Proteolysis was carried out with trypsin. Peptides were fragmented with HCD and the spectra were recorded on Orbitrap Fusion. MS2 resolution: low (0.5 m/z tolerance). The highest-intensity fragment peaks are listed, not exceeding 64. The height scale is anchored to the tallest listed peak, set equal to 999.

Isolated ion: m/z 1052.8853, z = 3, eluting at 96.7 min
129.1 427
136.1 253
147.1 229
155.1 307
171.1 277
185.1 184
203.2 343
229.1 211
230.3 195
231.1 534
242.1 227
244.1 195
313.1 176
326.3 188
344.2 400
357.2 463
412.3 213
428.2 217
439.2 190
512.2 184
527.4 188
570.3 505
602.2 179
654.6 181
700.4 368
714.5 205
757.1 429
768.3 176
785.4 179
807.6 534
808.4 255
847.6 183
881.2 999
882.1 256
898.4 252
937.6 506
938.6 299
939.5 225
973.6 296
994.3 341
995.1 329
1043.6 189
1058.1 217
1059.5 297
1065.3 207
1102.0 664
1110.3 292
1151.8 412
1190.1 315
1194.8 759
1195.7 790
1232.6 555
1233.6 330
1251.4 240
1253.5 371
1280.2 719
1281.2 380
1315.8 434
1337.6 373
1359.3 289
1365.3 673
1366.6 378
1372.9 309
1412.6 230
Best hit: VALQDAGLSVSDIDDVILVGGQTRMPMVQK isolated at M+1 [possible, 40%]; VALQDAGLSVSDIDDVILVGGQ[Deamidated]TRMPMVQK [unlikely, 25%]
The extra dalton could be deamidation or an isotope peak.
Precursor neutral mass: 3155.634 Da (M+1 peak)
Marked peaks (first sequence):
- 129.1: y1-H2O
- 147.1: y1
- 171.1: b2
- 412.3: b4
- 527.4: b5
- 602.2: y5
- 768.3: b8
- 847.6: b17-H2O 2+ or y24-H2O 3+
- 973.6: y8-NH3
- 1058.1: y19 2+
- 1102.0: y20 2+
- 1194.8: y22 2+
- 1232.6: y11
- 1233.6: y11 13C
- 1251.4: y23 2+
- 1372.9: y26 2+